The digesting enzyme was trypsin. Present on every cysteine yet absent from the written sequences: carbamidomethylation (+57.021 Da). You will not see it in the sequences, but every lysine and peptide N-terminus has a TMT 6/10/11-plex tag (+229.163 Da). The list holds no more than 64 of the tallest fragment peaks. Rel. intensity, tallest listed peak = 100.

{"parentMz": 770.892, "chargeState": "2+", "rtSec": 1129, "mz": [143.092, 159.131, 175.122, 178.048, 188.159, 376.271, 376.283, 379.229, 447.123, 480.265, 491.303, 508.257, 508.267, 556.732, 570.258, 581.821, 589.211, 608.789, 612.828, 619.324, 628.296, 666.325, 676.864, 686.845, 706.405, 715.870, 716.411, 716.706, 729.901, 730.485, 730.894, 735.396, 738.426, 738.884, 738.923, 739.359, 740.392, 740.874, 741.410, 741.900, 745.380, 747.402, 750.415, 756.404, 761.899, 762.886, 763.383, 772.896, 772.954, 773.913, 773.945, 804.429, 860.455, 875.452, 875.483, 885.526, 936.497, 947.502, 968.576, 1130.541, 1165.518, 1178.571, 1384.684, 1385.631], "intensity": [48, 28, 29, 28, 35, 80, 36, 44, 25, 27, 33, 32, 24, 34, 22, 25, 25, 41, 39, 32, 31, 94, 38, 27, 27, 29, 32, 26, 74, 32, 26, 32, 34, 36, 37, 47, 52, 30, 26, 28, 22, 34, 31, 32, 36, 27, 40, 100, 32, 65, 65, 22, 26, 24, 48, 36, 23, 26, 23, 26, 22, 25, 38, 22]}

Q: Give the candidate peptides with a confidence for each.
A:
1) DYSAPTGEDK (very strong)

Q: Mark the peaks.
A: y1 376.271, y2 491.303, y6 875.452, b2 508.257, b4 666.325, b5 763.383, b9 1165.518, y8-H2O(2+) 508.267, y9-H2O 1178.571, b5-H2O 745.380, a2 480.265, prec-H2O(2+) 761.899

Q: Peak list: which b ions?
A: b2, b4, b5 and b9.

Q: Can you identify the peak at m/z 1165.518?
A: m/z 1165.518 is identified as b9, representing the first 9 residues (DYSAPTGED), charge 1+.

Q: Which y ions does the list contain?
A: y1, y2 and y6.